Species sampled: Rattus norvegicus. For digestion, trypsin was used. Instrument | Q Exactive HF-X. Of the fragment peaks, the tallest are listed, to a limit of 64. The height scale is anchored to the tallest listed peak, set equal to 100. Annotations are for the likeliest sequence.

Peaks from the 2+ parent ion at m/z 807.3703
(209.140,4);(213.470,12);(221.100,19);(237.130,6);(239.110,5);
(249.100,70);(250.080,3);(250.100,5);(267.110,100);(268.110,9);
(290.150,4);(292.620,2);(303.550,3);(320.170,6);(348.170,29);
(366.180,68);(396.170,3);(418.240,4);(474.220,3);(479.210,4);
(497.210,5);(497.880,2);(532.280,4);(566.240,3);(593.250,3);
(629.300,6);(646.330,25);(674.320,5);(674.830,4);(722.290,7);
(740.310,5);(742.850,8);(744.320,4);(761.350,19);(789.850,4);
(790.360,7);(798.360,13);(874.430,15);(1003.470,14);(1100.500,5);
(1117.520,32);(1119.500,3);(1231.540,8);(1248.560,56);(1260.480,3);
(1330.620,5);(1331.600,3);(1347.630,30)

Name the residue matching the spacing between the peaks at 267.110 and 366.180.
Spacing 99.070 -> valine (V), residue mass 99.068.

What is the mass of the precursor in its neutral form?
1612.726 Da, found by subtracting 1.00728 from the m/z and multiplying the difference by 2.

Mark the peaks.
  290.150 y2 +DR
  418.240 y3 +K
  532.280 y4 +N
  646.330 y5 +N
  761.350 y6 +D
  874.430 y7 +I
  1003.470 y8 +E
  1117.520 y9 +N
  1248.560 y10 +M
  1347.630 y11 +V
  674.320 y11++
  742.850 y12++ +H
  267.110 b2 +EH
  366.180 b3 +V
  497.210 b4 +M
  740.310 b6 +NE
  629.300 y5-NH3
  744.320 y6-NH3
  1100.500 y9-NH3
  1231.540 y10-NH3
  1330.620 y11-NH3
  249.100 b2-H2O
  348.170 b3-H2O
  479.210 b4-H2O
  593.250 b5-H2O
  722.290 b6-H2O
  239.110 a2
  798.360 precursor-H2O++

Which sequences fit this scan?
{"EHVMNEIDNNKDR": 0.99}

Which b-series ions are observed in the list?
b2, b3, b4 and b6.

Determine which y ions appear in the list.
y2, y3, y4, y5, y6, y7, y8, y9, y10, y11 and y12.

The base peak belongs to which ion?
Assignment for m/z 267.110: b2, i.e. the first 2 residues (EH), charge 1+.

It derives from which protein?
Nucleobindin-2 (Nucb2, Q9JI85), residues 299 to 311.